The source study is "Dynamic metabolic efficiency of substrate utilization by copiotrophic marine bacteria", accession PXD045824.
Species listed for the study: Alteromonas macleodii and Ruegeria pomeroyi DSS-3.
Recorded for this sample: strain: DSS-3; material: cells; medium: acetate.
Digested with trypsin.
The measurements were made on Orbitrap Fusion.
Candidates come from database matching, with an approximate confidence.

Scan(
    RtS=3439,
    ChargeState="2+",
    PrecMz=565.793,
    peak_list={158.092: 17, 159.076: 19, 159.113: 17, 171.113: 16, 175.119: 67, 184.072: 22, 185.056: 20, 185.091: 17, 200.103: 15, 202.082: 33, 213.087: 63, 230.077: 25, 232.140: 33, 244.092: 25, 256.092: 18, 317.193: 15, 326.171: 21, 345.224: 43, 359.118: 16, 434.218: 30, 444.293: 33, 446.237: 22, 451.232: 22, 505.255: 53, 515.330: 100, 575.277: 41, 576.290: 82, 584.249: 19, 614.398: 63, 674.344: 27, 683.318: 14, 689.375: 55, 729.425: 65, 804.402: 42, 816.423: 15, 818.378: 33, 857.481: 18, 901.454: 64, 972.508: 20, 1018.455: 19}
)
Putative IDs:
1. ASDQDVAVLGR - 99%
Mods: none | Formula: C46H79N15O18 | Calculated monoisotopic mass: 1129.5728 Da | Share of listed intensity explained: 38% | Source protein: Glycosyl transferase CAP10 domain-containing protein (SPO0898, Q5LV04) | Measured neutral mass: 1129.571 Da | Stretches of unproven order: A1-S2
Assigned peaks:
175.12,y(1)
232.14,y(2)
345.22,y(3)
444.29,y(4)
515.33,y(5)
614.40,y(6)
729.43,y(7)
857.48,y(8)
972.51,y(9)
159.08,b(2)
158.09,y(1)-NH3
256.09,b(3)-H2O
359.12,int. DQD
Likely also present: NDPDLAAGMAR [z=2] - b(2) 230.08, y(4) 434.22, y(5) 505.26, y(6) 576.29, y(7) 689.38, y(8) 804.40, y(9) 901.45